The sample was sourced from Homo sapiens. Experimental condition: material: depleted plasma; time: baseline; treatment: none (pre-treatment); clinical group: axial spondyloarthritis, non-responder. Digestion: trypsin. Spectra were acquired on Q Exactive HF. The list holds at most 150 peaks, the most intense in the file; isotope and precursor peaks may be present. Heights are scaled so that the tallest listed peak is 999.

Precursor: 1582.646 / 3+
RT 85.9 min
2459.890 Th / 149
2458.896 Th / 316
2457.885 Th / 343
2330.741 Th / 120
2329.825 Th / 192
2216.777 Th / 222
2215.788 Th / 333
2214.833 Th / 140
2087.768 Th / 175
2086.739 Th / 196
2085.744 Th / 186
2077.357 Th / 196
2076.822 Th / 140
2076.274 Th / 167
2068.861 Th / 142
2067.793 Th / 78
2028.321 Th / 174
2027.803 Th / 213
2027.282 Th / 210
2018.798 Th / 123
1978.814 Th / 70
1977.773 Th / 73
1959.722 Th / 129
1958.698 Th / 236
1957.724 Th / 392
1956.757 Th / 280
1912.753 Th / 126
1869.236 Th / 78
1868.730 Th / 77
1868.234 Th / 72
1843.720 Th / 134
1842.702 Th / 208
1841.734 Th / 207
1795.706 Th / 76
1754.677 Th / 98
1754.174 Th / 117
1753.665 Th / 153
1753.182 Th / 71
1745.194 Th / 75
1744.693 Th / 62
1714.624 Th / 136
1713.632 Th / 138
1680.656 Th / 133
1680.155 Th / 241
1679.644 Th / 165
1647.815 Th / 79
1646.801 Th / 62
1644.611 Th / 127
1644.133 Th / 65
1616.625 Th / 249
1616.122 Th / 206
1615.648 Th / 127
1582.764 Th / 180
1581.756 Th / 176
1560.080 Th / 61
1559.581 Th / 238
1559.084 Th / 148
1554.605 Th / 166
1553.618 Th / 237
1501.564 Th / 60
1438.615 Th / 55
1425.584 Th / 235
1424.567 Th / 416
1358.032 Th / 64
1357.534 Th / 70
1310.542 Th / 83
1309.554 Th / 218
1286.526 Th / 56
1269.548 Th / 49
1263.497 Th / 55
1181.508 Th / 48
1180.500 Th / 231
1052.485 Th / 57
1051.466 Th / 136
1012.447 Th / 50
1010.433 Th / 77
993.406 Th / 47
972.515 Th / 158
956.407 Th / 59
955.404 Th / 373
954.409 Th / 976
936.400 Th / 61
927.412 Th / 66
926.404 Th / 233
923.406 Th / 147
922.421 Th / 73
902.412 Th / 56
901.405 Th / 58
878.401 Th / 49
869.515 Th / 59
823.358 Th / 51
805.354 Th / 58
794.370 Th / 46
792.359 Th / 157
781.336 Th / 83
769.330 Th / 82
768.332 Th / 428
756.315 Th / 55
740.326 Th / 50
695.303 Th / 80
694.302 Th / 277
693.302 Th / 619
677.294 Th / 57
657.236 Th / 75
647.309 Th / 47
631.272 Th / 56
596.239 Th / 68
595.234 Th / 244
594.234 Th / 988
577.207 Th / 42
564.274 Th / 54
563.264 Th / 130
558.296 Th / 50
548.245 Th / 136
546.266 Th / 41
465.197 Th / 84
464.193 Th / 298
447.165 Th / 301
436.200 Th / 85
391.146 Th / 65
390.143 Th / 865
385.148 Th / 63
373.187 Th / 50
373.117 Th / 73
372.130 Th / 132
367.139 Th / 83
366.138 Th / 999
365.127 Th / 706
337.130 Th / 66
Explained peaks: [(390.143, "y_3 +C[Carbamidomethyl]PN"), (447.165, "y_4 +G"), (594.234, "y_5 +F"), (693.302, "y_6 +V"), (792.359, "y_7 +V"), (923.406, "y_8 +M"), (1010.433, "y_9 +S"), (631.272, "b_5"), (768.332, "b_6 +H"), (954.409, "b_7 +W"), (1051.466, "b_8 +P"), (1180.500, "b_9 +E"), (1309.554, "b_10 +E"), (1424.567, "b_11 +D"), (1553.618, "b_12 +E"), (1713.632, "b_13 +C[Carbamidomethyl]"), (1841.734, "b_14 +Q"), (1956.757, "b_15 +D"), (2085.744, "b_16 +E"), (2214.833, "b_17 +E"), (2329.825, "b_18 +N[Deamidated]"), (2457.885, "b_19 +Q"), (1357.534, "b_21++ +KQ"), (1501.564, "b_23++ +C[Carbamidomethyl]Q"), (1559.084, "b_24++ +D"), (1615.648, "b_25++ +L"), (1644.133, "b_26++ +G"), (1679.644, "b_27++ +A"), (1753.182, "b_28++ +F"), (1868.234, "b_30++ +TE"), (372.130, "y_3-H2O"), (373.117, "y_3-NH3"), (577.207, "y_5-NH3"), (993.406, "y_9-NH3"), (385.148, "b_3-H2O"), (936.400, "b_7-H2O"), (2067.793, "b_16-H2O"), (1744.693, "b_28-NH3++"), (365.127, "internal FGC[Carbamidomethyl]"), (464.193, "internal VFGC[Carbamidomethyl]"), (465.197, "internal FTES"), (391.146, "y_3 iso1"), (595.234, "y_5 iso1"), (596.239, "y_5 iso2"), (694.302, "y_6 iso1"), (695.303, "y_6 iso2"), (769.330, "b_6 iso1"), (955.404, "b_7 iso1"), (956.407, "b_7 iso2"), (1181.508, "b_9 iso1"), (1358.032, "b_21++ iso1"), (1559.581, "b_24++ iso1"), (1560.080, "b_24++ iso2"), (1680.155, "b_27++ iso1"), (1680.656, "b_27++ iso2"), (1714.624, "b_13 iso1"), (1745.194, "b_28-NH3++ iso1"), (1868.730, "b_30++ iso1"), (1869.236, "b_30++ iso2"), (2086.739, "b_16 iso1"), (2458.896, "b_19 iso1"), (2459.890, "b_19 iso2")]
Interpretation: DTWVEHWPEEDEC[Carbamidomethyl]QDEEN[Deamidated]QKQC[Carbamidomethyl]QDLGAFTESMVVFGC[Carbamidomethyl]PN via the M+1 peak - 0.85
Modified residues: carbamidomethylation on C13, deamidation on N18, carbamidomethylation on C22 and carbamidomethylation on C37; Calculated mass: 4743.9047 Da; Protein match: Complement C3 (C3, P01024); Location: 1625-1663